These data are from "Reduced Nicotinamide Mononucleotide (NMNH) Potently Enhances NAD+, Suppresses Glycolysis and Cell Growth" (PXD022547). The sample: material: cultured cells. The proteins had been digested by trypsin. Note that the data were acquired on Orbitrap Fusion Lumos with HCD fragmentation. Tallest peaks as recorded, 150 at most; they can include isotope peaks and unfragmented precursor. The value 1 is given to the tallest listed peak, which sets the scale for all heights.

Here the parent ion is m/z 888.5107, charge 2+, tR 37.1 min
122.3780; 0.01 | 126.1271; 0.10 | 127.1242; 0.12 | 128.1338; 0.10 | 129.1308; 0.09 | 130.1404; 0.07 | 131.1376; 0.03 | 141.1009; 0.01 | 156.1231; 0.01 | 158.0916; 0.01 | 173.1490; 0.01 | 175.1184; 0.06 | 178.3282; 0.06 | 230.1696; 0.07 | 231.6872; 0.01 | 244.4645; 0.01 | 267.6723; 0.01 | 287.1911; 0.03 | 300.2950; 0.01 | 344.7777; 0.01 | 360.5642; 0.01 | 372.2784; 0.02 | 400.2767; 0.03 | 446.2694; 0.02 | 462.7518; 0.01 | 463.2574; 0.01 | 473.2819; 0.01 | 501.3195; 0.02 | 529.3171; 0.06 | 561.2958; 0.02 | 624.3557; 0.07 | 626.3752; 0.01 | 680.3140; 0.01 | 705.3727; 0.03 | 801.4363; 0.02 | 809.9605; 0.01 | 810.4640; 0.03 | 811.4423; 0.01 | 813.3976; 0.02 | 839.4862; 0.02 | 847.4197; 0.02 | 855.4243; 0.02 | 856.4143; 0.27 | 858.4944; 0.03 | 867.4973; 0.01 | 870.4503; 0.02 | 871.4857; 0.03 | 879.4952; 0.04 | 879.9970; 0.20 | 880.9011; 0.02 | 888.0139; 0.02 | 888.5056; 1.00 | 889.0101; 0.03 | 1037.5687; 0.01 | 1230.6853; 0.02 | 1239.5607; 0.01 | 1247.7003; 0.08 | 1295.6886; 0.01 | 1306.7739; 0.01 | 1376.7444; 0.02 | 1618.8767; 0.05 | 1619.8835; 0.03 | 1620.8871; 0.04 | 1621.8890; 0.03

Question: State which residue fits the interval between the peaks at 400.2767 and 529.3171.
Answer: The step is 129.0404; glutamate (E) has residue mass 129.0426 and matches it.

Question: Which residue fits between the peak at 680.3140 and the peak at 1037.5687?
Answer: For a gap of 357.2547, the match is lysine (K) with a TMT 6/10/11-plex tag, with residue mass 357.2579.

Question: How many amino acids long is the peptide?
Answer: Residue count: 11.

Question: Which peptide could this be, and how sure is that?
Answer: [TMT6plex]-GLEPLK[TMT6plex]NNNYR
Certainty: secure, 99%

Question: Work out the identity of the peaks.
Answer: y1+ +R at 175.1184 | y5+ at 680.3140 | y6+ +K[TMT6plex] at 1037.5687 | y8+ +PL at 1247.7003 | y8++ at 624.3557 | y9+ +E at 1376.7444 | b1+ +[TMT6plex]-G at 287.1911 | b2+ +L at 400.2767 | b3+ +E at 529.3171 | b4+ +P at 626.3752 | y1-NH3+ at 158.0916 | y8-NH3+ at 1230.6853 | b8-H2O+ at 1306.7739 | a2+ at 372.2784 | a3+ at 501.3195 | precursor-NH3++ at 879.9970 | precursor++ at 888.5056 | cleaved tag at 230.1696 | tag reporter at 126.1271 | tag reporter at 127.1242 | tag reporter at 128.1338 | tag reporter at 129.1308 | tag reporter at 130.1404 | tag reporter at 131.1376 | precursor++ isotope at 889.0101

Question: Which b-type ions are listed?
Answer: b1, b2, b3 and b4.

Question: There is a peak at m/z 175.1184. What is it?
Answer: For m/z 175.1184, the assignment is y1+: the last residue (R), charge 1+.

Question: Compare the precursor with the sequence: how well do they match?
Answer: Expected m/z 888.5121; deviation -1.5 ppm.